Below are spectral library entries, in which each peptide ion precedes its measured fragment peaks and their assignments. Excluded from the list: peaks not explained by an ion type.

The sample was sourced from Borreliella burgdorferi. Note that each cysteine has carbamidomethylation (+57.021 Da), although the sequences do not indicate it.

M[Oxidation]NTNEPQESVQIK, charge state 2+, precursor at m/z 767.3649
102.055	12	E immonium
129.102	12	y1-H2O
130.086	8	y1-NH3
147.113	15	y1
198.087	13	b2-CH4SO
245.059	13	b2-NH3
260.197	17	y2
262.086	44	b2
299.135	6	b3-CH4SO
355.162	18	internal-EPQ
363.134	12	b3
370.246	13	y3-H2O
371.230	14	y3-NH3
388.256	20	y3
442.195	6	internal-TNEP
487.325	11	y4
574.357	19	y5
606.220	18	b5
669.322	18	internal-PQESVQ
703.399	11	y6
911.491	7	y8-NH3
928.511	100	y8
1039.542	8	y9-H2O
1057.554	13	y9
1171.596	16	y10
1272.642	12	y11
P(correct): 99%

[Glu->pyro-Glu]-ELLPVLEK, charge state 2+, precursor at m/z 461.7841
84.045	1	a1
84.081	7	K-NH3 immonium
86.097	100	L/I immonium
102.055	1	E immonium
129.102	10	y1-H2O
130.086	4	y1-NH3
147.113	13	y1
197.129	29	a2
211.144	1	internal-LP
213.160	2	internal-VL
215.139	2	internal-LE-CO
225.124	4	b2
243.134	4	internal-LE
258.145	8	y2-H2O
276.156	11	y2
293.184	39	y5++
310.213	11	a3
338.209	2	b3
349.728	2	y6++
389.240	26	y3
435.260	2	b4
439.256	15	internal-PVLE
488.309	13	y4
567.351	2	y5-H2O
585.362	85	y5
698.446	5	y6
P(correct): 99%

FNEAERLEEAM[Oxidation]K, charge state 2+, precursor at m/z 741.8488
102.055	5	E immonium
120.081	34	F immonium
129.102	41	y1-H2O
130.086	12	y1-NH3
147.113	26	y1
230.150	17	y2-CH4SO
244.093	3	internal-NE
245.092	8	b2-NH3
262.118	16	b2
276.138	3	y2-H2O
294.148	12	y2
301.187	8	y3-CH4SO
365.185	10	y3
374.135	4	b3-NH3
391.162	7	b3
430.230	5	y4-CH4SO
559.757	4	b9++
560.261	5	b9++ isotope
636.316	9	y11-CH4SO++
668.315	6	y11++
672.355	3	y6-CH4SO
709.850	100	precursor-CH4SO++
732.844	4	precursor-H2O++
747.342	9	b6
828.455	5	y7-CH4SO
832.433	5	a7
860.421	3	b7
957.506	3	y8-CH4SO
961.475	7	a8
989.468	24	b8
1028.534	10	y9-CH4SO
1090.517	15	a9
1101.487	6	b9-NH3
1118.512	44	b9
1157.578	12	y10-CH4SO
1161.551	14	a10
1172.520	7	b10-NH3
1189.546	40	b10
1221.575	6	y10
1271.621	5	y11-CH4SO
1272.587	16	b11-CH4SO
1335.616	4	y11
1336.587	8	b11
P(correct): 99%

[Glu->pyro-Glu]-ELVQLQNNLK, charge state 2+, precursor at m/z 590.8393
86.097	16	L/I immonium
101.071	35	Q immonium
129.103	17	y1-H2O
130.087	12	y1-NH3
147.113	24	y1
197.129	39	a2
200.140	5	internal-VQ-CO
214.155	9	internal-QL-CO
225.124	22	b2
228.135	51	internal-VQ
229.094	12	internal-NN
242.150	13	internal-QL
243.109	6	internal-QN
260.197	18	y2
296.198	30	a3
324.193	53	b3
341.219	21	internal-LVQ
342.178	9	internal-NNL
357.153	8	internal-QNN
357.214	9	y3-NH3
370.210	4	internal-QLQ
374.241	22	y3
424.257	5	a4
452.252	27	b4
470.237	13	internal-LQNN
471.257	16	y4-NH3
488.284	57	y4
565.336	10	b5
599.318	56	y5-NH3
616.343	66	y5
712.401	22	y6-NH3
729.427	100	y6
840.460	83	y7-NH3
857.486	40	y7
939.529	10	y8-NH3
P(correct): 99%

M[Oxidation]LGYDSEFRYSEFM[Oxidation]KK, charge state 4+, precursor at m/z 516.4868
120.081	44	F immonium
129.102	61	y1-H2O
130.086	12	y1-NH3
136.076	73	Y immonium
147.113	27	y1
233.132	76	a2
261.127	22	b2
275.208	15	y2
285.160	10	y4++
318.149	9	b3
417.216	14	b4-CH4SO
422.244	12	y3
500.488	18	precursor-CH4SO++++
500.739	15	precursor-CH4SO++++ isotope
505.315	11	y4-CH4SO
532.241	9	b5-CH4SO
569.312	15	y4
594.314	25	y9-CH4SO++
617.309	10	y9-H2O++
626.313	50	y9++
690.834	31	y10++
702.352	26	y11-CH4SO++
734.351	58	y11++
759.865	46	y12-CH4SO++
782.859	20	y12-H2O++
791.864	100	y12++
869.908	10	y14-CH4SO++
901.905	14	y14++
P(correct): 99%

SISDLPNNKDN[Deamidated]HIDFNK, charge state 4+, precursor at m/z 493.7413
110.072	3	H immonium
120.081	8	F immonium
129.103	24	y1-H2O
130.087	5	y1-NH3
147.113	8	y1
173.129	100	a2
175.072	6	internal-SD-CO
201.124	18	b2
203.067	14	internal-SD
212.104	6	internal-PN
244.130	3	y2-NH3
261.157	7	y2
316.151	3	internal-ISD
326.147	3	internal-PNN
387.202	5	y6++
408.226	9	y3
444.716	4	y7++
454.242	2	internal-PNNK
486.234	13	y12+++
523.253	10	y4
569.268	4	internal-PNNKD
591.282	3	y15+++
623.299	2	y10++
636.337	9	y5
671.808	4	y11-NH3++
680.320	5	y11++
684.297	7	internal-PNNKDN[Deamidated]
719.841	7	y12-H2O++
720.337	11	y12-NH3++
728.846	26	y12++
773.396	14	y6
785.390	3	y13++
888.423	7	y7
1003.449	8	y8
1245.586	3	y10
P(correct): 99%